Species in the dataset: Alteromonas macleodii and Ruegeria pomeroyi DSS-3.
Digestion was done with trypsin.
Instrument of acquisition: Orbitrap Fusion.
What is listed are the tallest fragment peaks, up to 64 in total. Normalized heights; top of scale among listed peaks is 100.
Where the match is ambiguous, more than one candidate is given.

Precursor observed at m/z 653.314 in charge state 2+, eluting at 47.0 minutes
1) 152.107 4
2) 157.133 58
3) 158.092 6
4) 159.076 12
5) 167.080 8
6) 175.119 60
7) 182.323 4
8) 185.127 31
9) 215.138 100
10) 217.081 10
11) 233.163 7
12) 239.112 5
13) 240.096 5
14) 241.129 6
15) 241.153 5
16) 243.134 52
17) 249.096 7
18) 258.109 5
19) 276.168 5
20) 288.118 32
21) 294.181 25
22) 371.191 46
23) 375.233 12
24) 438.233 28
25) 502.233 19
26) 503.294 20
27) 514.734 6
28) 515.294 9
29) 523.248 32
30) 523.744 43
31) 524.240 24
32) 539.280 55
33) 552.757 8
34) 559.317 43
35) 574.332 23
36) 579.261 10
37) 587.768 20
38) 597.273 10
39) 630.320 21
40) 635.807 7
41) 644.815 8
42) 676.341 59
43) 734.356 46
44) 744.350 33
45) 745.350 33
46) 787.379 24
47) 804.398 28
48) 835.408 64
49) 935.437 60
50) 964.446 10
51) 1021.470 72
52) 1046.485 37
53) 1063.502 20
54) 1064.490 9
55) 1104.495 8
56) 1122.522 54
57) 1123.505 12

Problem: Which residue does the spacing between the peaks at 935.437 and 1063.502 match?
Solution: A gap of 128.065 fits glutamine (Q), residue mass 128.059.

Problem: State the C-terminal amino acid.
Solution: Lysine, i.e. K.

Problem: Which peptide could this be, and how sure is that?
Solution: LEQMQHTGSFK
ID confidence: 99%

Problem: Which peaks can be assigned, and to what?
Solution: 294.181 [y2]; 438.233 [y4]; 539.280 [y5]; 676.341 [y6]; 804.398 [y7]; 935.437 [y8]; 1063.502 [y9]; 243.134 [b2]; 371.191 [b3]; 502.233 [b4]; 276.168 [y2-H2O]; 787.379 [y7-NH3]; 523.248 [y9-H2O++]; 523.744 [y9-NH3++]; 587.768 [y10-H2O++]; 215.138 [a2]; 159.076 [int TG]; 239.112 [int HT]; 240.096 [int EQ-H2O]; 258.109 [int EQ]

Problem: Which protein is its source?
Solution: Pyridoxal-phosphate dependent enzyme family protein (SPO3341, Q5LN71, Ruegeria pomeroyi), residues 39 to 49.

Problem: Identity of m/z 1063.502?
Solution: The annotation at m/z 1063.502 is y9, which stands for the last 9 residues (QMQHTGSFK), charge 1+.

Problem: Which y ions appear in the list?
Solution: y2, y4, y5, y6, y7, y8 and y9.